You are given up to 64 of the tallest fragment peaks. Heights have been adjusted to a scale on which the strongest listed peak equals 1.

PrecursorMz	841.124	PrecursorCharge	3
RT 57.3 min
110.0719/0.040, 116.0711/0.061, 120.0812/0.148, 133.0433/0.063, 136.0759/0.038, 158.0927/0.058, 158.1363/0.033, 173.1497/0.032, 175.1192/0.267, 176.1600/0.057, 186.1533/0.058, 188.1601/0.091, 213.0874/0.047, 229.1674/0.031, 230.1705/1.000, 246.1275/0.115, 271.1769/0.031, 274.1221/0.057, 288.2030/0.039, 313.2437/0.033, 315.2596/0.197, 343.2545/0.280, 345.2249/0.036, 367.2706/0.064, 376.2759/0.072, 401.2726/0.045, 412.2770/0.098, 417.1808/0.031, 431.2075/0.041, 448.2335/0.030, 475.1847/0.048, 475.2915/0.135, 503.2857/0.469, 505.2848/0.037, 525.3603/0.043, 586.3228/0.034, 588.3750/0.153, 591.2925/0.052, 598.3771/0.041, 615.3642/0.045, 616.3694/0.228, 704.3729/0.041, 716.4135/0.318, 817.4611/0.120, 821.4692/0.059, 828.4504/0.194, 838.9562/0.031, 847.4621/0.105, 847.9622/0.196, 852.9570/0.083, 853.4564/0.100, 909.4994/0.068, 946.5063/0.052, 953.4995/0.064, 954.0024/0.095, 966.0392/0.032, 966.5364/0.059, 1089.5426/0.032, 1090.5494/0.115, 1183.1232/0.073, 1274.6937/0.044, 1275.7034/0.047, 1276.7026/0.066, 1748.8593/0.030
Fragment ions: y(1) +R (175.1192), y(2) +I (288.2030), y(3) +C[+57.0215] (448.2335), y(4) +E[+14.0157] (591.2925), y(5) +L (704.3729), y(6) +L (817.4611), y(7) +E (946.5063), y(9) 2+ +K[+229.1629]Q (716.4135), y(11) 2+ +FD (847.4621), y(13) 2+ +PD (953.4995), b(1) +[+229.1629]-L (343.2545), b(2) +C[+57.0215] (503.2857), b(3) +L (616.3694), b(5) +PD (828.4504), b(7) +FD (1090.5494), b(10) 2+ +K[+229.1629]QE (852.9570), b(11) 2+ +L (909.4994), b(12) 2+ +L (966.0392), y(1)-NH3 (158.0927), y(2)-NH3 (271.1769), y(3)-NH3 (431.2075), y(11)-NH3 2+ (838.9562), a(1) (315.2596), a(2) (475.2915), a(3) (588.3750), int PD (213.0874), int C[+57.0215]L-CO (246.1275), int C[+57.0215]L (274.1221), int LE[+14.0157]C[+57.0215] (417.1808), int PDFD (475.1847), int K[+229.1629]QE (615.3642), immonium F (120.0812), immonium C(cam) (133.0433), cleaved tag (230.1705), y(11) 2+ M+1 (847.9622), b(10) 2+ M+1 (853.4564), y(13) 2+ M+1 (954.0024), b(12) 2+ M+1 (966.5364)
Candidate: [+229.1629]-LC[+57.0215]LPDFDK[+229.1629]QELLE[+14.0157]C[+57.0215]IR - 0.90
Modified residues: a TMT 6/10/11-plex tag on the N-terminus, carbamidomethylation on C2, a TMT 6/10/11-plex tag on K8, methylation on E13 and carbamidomethylation on C14
Theoretical neutral mass: 2520.3486 Da
Bond coverage: 12 of 15
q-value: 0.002
Order taken from the database: P4-D5, F6-D7, K8-Q9

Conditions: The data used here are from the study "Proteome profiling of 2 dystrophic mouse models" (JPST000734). Species sampled: Mus musculus. Sample details: strain: C57BL/6 background; material: tibialis anterior muscle; health: mixed: healthy and Duchenne muscular dystrophy models; time: 16 weeks of age; multiplexed genotypes: wild type, mdx, mdx52 (3 mice each); fraction: IEF fraction 57. Digestion enzyme: trypsin. Run on Q Exactive, fragmented with HCD.